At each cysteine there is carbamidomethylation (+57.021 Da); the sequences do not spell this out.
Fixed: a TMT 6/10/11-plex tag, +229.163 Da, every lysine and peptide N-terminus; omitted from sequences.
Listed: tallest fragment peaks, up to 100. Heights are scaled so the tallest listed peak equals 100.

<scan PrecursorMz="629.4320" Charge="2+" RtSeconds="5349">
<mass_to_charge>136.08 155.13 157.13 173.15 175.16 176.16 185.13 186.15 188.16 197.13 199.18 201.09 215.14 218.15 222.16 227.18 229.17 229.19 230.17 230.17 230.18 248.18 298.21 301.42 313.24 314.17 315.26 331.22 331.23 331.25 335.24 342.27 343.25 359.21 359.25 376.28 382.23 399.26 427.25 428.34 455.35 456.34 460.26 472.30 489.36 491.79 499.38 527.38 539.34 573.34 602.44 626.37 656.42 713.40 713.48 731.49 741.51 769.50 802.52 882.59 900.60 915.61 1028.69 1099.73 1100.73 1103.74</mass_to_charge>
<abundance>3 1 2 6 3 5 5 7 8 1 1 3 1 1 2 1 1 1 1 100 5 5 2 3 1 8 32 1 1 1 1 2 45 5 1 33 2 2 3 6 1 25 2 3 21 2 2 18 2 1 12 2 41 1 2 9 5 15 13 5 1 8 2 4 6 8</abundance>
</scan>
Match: LLAEILK [0.80]; or LLAELIK [0.15]
I/L variants: identical fragment masses.
Neutral mass: 1256.849 Da
Peak assignments (best match):
230.17  tag ion
343.25  b1
656.42  b4
376.28  y1
315.26  a1
456.34  b2
489.36  y2
527.38  b3
769.50  b5
802.52  y5
602.44  y3
731.49  y4
915.61  y6
314.17  internal LAE
428.34  a2
882.59  b6
741.51  a5
185.13  internal LA
201.09  internal AE
427.25  internal LAEI
499.38  a3
157.13  internal LA-CO
713.48  y4-H2O
199.18  internal IL-CO
359.25  y1-NH3
227.18  internal IL

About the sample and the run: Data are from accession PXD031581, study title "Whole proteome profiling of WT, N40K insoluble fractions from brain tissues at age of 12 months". The sample is from Mus musculus. The sample: run type: fraction series; material: hippocampus; time: 12 months of age; extract: RIPA-insoluble fraction (8 M urea, 2% SDS); tmt mix: wild type and N40K transgenic; fraction: 36. Digestion was done with trypsin. For these measurements the instrument was Q Exactive HF and fragmentation was done by HCD.